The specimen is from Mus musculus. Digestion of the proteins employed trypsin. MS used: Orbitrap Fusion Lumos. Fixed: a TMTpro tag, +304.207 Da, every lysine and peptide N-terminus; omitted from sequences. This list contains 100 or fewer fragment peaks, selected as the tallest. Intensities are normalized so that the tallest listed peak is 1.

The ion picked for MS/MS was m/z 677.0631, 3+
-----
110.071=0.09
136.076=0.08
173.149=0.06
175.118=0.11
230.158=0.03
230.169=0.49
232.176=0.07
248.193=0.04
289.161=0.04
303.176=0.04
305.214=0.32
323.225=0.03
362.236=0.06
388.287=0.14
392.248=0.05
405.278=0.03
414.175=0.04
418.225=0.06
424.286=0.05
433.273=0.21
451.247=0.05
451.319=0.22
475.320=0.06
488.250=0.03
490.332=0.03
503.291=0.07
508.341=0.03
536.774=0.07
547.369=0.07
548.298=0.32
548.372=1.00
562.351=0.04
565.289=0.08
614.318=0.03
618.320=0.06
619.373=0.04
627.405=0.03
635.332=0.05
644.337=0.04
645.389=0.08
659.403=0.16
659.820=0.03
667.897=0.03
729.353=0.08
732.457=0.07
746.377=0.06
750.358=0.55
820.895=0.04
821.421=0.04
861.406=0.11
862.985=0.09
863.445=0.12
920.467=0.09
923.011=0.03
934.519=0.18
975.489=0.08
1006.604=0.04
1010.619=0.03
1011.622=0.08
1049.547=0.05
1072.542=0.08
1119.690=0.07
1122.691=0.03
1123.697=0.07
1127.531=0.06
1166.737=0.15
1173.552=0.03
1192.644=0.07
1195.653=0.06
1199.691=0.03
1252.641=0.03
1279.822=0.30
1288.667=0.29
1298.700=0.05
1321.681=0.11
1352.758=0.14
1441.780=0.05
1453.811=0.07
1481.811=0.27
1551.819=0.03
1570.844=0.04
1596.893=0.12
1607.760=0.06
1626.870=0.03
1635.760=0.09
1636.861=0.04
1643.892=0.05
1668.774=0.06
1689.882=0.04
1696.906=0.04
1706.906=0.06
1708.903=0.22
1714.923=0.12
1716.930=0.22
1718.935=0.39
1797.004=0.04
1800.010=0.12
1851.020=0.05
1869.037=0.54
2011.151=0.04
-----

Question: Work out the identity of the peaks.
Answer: 451.319: y1; 548.372: y2; 1166.737: y5; 1279.822: y6; 1596.893: y9; 433.273: b1; 548.298: b2; 635.332: b3; 750.358: b4; 863.445: b5; 920.467: b6; 1352.758: b7; 1481.811: b8; 659.403: y3-H2O; 405.278: a1; 1453.811: a8; 619.373: int(GKE); 732.457: int(LGKE); 305.214: cleaved tag

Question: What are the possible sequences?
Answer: QDSDLGKEPK (almost certain, 99%)

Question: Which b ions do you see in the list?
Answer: b1, b2, b3, b4, b5, b6, b7 and b8.

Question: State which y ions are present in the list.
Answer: y1, y2, y5, y6 and y9.